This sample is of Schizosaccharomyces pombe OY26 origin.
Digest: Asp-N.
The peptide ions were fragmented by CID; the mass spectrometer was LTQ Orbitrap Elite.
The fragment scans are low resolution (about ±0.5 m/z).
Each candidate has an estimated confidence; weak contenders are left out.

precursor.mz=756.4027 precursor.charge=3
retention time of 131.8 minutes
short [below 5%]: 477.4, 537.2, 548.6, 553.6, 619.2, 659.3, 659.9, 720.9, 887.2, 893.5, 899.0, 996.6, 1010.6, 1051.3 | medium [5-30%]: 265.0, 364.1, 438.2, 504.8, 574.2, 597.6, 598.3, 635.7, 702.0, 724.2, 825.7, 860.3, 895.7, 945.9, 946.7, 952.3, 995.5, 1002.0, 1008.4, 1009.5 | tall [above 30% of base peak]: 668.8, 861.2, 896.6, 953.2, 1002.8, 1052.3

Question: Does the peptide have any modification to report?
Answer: The answer is yes: carbamidomethylation on C3 and oxidation on M21.

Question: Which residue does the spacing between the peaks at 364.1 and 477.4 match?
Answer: The spacing of 113.3 matches leucine or isoleucine (L/I), whose residue mass is 113.1.

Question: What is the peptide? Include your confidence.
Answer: DPC(cam)VVPRAIPIVEAMAALVVM(ox)
Conf.: very strong, 99%

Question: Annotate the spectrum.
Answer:
| m/z | ion |
|---|---|
| 895.7 | b17^2 or b8 |
| 1002.0 | b19^2 |
| 265.0 | y2 |
| 1008.4 | b9 |
| 504.8 | b9^2 |
| 364.1 | y3 |
| 1009.5 | b9 isotope |
| 860.3 | b16^2 |
| 724.2 | b13^2 |
| 477.4 | y4 |
| 659.3 | b12^2 |
| 619.2 | y6 |

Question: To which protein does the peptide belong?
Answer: Chorismate synthase (SPCC1223.14, O74413), residues 355 to 375.

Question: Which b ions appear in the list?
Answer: b9, b12, b13, b16 and b19.

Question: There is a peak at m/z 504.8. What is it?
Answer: m/z 504.8 is labelled b9^2, which refers to the first 9 residues (DPCVVPRAI), charge 2+.

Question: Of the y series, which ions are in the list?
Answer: y2, y3, y4 and y6.